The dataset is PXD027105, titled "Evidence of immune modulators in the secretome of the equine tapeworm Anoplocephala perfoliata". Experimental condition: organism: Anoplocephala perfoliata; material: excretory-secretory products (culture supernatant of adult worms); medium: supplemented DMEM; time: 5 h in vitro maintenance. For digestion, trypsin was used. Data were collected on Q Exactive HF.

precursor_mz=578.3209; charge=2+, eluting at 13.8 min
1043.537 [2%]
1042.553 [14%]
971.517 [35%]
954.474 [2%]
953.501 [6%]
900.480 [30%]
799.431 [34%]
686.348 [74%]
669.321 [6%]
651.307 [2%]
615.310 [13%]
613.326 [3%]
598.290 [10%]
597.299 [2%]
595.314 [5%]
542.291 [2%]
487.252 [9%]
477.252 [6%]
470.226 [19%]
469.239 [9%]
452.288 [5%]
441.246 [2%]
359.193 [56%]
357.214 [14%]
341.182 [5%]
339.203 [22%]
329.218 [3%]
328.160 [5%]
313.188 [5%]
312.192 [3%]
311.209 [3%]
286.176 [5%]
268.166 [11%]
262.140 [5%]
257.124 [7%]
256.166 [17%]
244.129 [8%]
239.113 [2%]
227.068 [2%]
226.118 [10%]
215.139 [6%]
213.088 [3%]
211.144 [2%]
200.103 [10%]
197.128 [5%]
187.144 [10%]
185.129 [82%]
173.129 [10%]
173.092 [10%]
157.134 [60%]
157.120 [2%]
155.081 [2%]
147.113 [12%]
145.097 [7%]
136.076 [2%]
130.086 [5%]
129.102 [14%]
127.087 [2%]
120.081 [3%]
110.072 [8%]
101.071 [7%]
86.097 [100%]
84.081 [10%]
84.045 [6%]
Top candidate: LAATIAQQPDK
Confidence: 99%
Modifications: none
Chemical formula: C50H86N14O17
Monoisotopic mass: 1154.6295 Da
Bond coverage: 10 of 10
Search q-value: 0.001
Measured neutral mass: 1154.627 Da
Annotation: 84.045 (Imm-Q-NH3) | 84.081 (Imm-K-NH3) | 86.097 (Imm-L/I) | 101.071 (Imm-Q) | 129.102 (y1-H2O) | 130.086 (y1-NH3) | 145.097 (internal AT-CO) | 147.113 (y1) | 155.081 (internal AT-H2O) | 157.134 (a2) | 173.092 (internal AT) | 185.129 (b2) | 187.144 (internal TI-CO) | 197.128 (internal TI-H2O) | 200.103 (internal AQ) | 213.088 (internal PD) | 215.139 (internal TI) | 226.118 (internal QP) | 244.129 (y2-H2O) | 256.166 (b3) | 257.124 (internal QQ) | 262.140 (y2) | 268.166 (internal ATI-H2O) | 286.176 (internal ATI) | 313.188 (internal IAQ) | 328.160 (internal AQQ) | 329.218 (a4) | 339.203 (b4-H2O) | 341.182 (y3-H2O) | 357.214 (b4) | 359.193 (y3) | 441.246 (internal IAQQ) | 452.288 (b5-H2O) | 469.239 (y4-H2O) | 470.226 (y4-NH3) | 477.252 (y9-H2O²⁺) | 487.252 (y4) | 597.299 (y5-H2O) | 598.290 (y5-NH3) | 615.310 (y5) | 669.321 (y6-NH3) | 686.348 (y6) | 799.431 (y7) | 900.480 (y8) | 953.501 (y9-H2O) | 971.517 (y9) | 1042.553 (y10)